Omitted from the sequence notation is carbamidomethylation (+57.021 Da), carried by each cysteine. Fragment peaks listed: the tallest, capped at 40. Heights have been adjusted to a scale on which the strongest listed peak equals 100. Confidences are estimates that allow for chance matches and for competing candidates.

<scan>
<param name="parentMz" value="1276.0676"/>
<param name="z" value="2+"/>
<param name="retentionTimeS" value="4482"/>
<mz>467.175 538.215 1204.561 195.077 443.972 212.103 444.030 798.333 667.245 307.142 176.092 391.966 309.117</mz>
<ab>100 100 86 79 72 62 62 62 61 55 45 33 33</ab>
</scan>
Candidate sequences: {"NPNTYNDDITYEIAFLEACCK": 0.90}
Mods: only the fixed ones | Elemental formula: C110H163N27O39S2 | Bond coverage: 5 of 20 | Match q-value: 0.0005 | Source protein: ADP-ribosylglycohydrolase (HMPREF9195_01188, A0AA87NMG5)
Interpreted peaks: b2-NH3 195.077, b2 212.103, y2 307.142, b3-NH3 309.117, y3 467.175, y4 538.215, y5 667.245

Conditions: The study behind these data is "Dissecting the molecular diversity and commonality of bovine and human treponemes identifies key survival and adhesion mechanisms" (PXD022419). Conditions of this sample: material: cell pellet. The peptides come from proteins digested with trypsin. Instrument = Q Exactive.